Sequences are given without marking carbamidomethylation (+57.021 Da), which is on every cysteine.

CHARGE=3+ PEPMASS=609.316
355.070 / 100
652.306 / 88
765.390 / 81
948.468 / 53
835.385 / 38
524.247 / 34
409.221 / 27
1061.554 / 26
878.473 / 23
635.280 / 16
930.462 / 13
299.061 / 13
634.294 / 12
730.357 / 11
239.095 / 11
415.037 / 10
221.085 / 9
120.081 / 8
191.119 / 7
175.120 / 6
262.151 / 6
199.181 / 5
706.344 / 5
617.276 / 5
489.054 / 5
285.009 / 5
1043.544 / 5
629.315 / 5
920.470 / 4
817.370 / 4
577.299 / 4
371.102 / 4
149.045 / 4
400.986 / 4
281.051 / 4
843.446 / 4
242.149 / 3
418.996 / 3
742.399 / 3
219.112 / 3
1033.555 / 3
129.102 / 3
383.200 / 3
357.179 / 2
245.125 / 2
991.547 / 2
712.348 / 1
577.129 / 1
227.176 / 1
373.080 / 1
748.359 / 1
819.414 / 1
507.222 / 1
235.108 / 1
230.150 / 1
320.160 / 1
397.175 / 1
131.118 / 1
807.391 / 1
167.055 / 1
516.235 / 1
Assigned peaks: 120.081 (Imm-F), 175.120 (y1), 191.119 (a2), 199.181 (internal LL-CO), 219.112 (b2), 227.176 (internal LL), 230.150 (internal TK), 235.108 (internal FS), 242.149 (internal LQ), 245.125 (y2-NH3), 262.151 (y2), 320.160 (b3), 357.179 (internal LQD), 383.200 (y6++), 409.221 (y3), 507.222 (y4-NH3), 516.235 (internal KEEE), 524.247 (y4), 577.299 (b5), 634.294 (y5-H2O), 635.280 (y5-NH3), 652.306 (y5), 706.344 (b6), 748.359 (y6-NH3), 765.390 (y6), 807.391 (a7), 817.370 (b7-H2O), 835.385 (b7), 878.473 (y7), 920.470 (a8), 930.462 (b8-H2O), 948.468 (b8), 1033.555 (a9), 1043.544 (b9-H2O), 1061.554 (b9)
Putative peptide: AFTKEEELLLQDFSR (0.99)
Mods: none | Molecular formula: C82H128N20O27 | Calculated mass: 1824.9258 Da | Share of listed intensity explained: 70% | Bond coverage: 12 of 14 | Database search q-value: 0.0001 | Neutral mass: 1824.926 Da

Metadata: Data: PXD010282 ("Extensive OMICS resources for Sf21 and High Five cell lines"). Species listed for the study: Spodoptera frugiperda and Trichoplusia ni. Recorded for this sample: strain: High Five; material: cells; extract: tryptic peptides, high pH reversed-phase prefractionated; method: MaxQuant Andromeda peak list, HCD FTMS. Enzymatic digestion was performed using trypsin. The software merged each recognised isotope cluster into one peak at charge 1.